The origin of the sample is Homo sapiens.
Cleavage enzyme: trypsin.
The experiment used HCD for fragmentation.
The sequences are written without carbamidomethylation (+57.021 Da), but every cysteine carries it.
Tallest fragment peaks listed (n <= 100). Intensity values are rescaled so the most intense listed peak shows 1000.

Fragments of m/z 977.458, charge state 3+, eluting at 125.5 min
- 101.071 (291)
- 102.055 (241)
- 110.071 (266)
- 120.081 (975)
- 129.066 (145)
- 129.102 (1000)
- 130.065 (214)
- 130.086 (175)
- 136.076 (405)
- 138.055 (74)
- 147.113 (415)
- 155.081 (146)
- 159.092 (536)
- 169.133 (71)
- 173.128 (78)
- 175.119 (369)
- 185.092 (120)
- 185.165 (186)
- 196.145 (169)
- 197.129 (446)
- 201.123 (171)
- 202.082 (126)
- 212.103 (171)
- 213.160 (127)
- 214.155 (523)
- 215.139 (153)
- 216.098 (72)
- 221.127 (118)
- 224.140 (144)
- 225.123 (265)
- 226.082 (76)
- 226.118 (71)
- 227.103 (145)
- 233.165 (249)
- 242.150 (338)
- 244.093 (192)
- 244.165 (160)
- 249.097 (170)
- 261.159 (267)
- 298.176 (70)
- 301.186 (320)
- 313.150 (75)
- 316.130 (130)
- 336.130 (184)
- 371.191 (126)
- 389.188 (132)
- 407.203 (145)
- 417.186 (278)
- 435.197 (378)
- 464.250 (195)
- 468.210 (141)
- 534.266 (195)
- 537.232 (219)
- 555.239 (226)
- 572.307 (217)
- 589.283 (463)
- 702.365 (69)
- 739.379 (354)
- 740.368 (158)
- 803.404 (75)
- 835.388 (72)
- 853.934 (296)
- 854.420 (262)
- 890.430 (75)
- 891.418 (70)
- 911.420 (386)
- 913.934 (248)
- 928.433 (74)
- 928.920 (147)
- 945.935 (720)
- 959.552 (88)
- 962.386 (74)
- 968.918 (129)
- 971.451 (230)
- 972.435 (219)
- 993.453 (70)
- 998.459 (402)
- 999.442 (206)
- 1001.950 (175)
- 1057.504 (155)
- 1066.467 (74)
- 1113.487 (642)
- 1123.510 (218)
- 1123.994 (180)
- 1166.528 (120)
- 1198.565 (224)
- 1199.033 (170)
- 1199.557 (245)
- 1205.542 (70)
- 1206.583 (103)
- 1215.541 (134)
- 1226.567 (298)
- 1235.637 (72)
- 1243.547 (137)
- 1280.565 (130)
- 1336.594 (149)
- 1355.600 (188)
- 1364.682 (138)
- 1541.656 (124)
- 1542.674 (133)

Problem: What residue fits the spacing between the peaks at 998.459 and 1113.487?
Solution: The observed gap, 115.028, agrees with the residue mass of asparagine (N) with deamidation, 115.027.

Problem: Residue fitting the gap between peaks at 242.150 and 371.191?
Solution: The spacing of 129.041 matches glutamate (E), whose residue mass is 129.043.

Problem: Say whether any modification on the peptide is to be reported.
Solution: Yes, as follows: deamidation on N16.

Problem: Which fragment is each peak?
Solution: 147.113 is y1 +K, 244.165 is y2 +P, 301.186 is y3 +G, 464.250 is y4 +Y, 739.379 is y7 +GAF, 854.420 is y8 +D, 911.420 is y9 +G, 998.459 is y10 +S, 1113.487 is y11 +N(+0.98), 1226.567 is y12 +L, 1355.600 is y13 +E, 835.388 is y15^2 +KW, 1001.950 is y18^2 +FGE, 1066.467 is y19^2 +E, 1123.510 is y20^2 +N, 1280.565 is y23^2 +NSL, 242.150 is b2 +QL, 371.191 is b3 +E, 928.433 is b8, 129.102 is y1-H2O, 130.086 is y1-NH3, 891.418 is y16-NH3^2, 993.453 is y18-NH3^2, 1336.594 is y24-NH3^2, 224.140 is b2-H2O, 225.123 is b2-NH3, 468.210 is b4-NH3, 555.239 is b5-NH3, 1057.504 is b9-H2O, 1243.547 is b11-H2O, 101.071 is a1, 214.155 is a2, 971.451 is precursor-H2O^3, 129.066 is internal GA, 155.081 is internal GP, 173.128 is internal SL-CO, 201.123 is internal SL, 202.082 is internal NS, 216.098 is internal EN-CO, 226.082 is internal EN-H2O, 244.093 is internal EN, 316.130 is internal WE, 102.055 is Imm-E, 120.081 is Imm-F, 136.076 is Imm-Y, 159.092 is Imm-W

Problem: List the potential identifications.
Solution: QLENSLNEFGEKWELN(+0.98)SGDGAFYGPK
Est. probability: 99%

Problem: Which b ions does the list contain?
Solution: b2, b3 and b8.